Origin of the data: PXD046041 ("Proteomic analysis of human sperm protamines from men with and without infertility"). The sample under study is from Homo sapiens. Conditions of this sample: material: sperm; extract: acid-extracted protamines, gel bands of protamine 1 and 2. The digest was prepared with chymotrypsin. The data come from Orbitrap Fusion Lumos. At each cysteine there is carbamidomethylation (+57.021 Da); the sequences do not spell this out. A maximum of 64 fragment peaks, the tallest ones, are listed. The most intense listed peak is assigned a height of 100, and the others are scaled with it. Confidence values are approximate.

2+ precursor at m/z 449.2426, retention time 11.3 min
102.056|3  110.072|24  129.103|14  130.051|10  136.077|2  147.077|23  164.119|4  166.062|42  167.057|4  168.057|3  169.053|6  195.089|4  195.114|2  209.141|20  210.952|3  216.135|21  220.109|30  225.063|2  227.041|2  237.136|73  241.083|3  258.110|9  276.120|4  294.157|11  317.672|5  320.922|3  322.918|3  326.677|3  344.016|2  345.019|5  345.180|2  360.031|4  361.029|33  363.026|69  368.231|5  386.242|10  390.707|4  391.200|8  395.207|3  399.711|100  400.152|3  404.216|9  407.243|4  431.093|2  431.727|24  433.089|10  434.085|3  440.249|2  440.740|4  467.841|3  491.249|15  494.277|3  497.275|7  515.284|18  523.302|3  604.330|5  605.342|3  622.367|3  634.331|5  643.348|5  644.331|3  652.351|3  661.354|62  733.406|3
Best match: VHGLSKEQ
Certainty: very strong
Also possible: none
Elemental formula: C38H64N12O13
Monoisotopic mass: 896.4716 Da
Precursor error: -1.0 ppm
Explained intensity: 57%
Backbone bonds with an ion: 7 of 7
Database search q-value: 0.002
Measured neutral mass: 896.471 Da
Residues whose order the peaks leave open: none
Identified fragments:
imm(E)	102.06
imm(H)	110.07
y1-NH3	130.05
y1	147.08
internal-HG	195.09
a2	209.14
internal-SK	216.14
b2	237.14
y2-H2O	258.11
y2	276.12
b3	294.16
internal-SKE	345.18
internal-GLSK	386.24
y7-H2O++	390.71
y7-NH3++	391.20
internal-HGLS	395.21
y7++	399.71
y3	404.22
b4	407.24
y4	491.25
b5	494.28
y5	604.33
b6-NH3	605.34
b6	622.37
y6-H2O	643.35
y6-NH3	644.33
y6	661.35
b7-H2O	733.41